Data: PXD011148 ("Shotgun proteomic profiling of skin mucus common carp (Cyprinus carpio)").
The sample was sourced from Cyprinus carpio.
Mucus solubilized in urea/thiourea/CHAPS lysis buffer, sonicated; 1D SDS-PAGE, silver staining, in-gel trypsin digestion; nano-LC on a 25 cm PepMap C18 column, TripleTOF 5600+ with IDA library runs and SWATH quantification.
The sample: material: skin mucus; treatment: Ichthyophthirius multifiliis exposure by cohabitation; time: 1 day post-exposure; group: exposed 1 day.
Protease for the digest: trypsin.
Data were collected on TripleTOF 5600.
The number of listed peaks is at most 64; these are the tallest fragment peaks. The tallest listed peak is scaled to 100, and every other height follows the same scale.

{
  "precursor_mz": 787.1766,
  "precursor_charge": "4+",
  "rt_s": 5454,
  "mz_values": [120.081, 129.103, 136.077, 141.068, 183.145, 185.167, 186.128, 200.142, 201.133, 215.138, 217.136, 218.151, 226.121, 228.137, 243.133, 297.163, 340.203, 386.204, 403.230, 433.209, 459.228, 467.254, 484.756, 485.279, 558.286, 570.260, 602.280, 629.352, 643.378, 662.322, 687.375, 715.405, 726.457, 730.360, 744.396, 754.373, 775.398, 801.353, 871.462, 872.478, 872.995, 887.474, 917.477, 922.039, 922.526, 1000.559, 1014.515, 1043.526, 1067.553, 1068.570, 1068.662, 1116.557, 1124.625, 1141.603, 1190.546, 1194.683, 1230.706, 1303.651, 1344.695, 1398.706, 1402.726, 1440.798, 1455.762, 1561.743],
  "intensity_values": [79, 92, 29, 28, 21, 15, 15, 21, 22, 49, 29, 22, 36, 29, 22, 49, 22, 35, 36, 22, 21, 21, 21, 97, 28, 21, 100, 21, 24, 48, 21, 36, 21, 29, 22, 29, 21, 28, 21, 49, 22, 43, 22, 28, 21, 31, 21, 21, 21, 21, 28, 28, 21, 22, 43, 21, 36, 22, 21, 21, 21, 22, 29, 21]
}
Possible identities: {"ELASQKDVDGFLVGGASLKPEFIDIINAKA": "probable"}
Molecular formula: C142H229N35O45; Theoretical neutral mass: 3144.6707 Da; Cleavages seen: 8 of 29; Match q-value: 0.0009; From protein: Triosephosphate isomerase (LOC109104501, A0A8C1LS36); Species: Cyprinus carpio; Observed mass: 3144.677 Da; Order not shown by the fragments: E1-L2, A3-V8, D9-F11, G15-I26, N27-A28, K29-A30
Marked peaks: 602.280: PEFID internal | 120.081: immonium F | 872.478: y17++ | 215.138: a2 | 1190.546: b11 | 403.230: y4 | 386.204: y4-NH3 | 754.373: b7-H2O | 730.360: b14++ | 1455.762: b28-H2O++ | 218.151: y2 | 243.133: b2 | 433.209: DGFL internal | 1303.651: b12 | 871.462: b8 | 1402.726: b13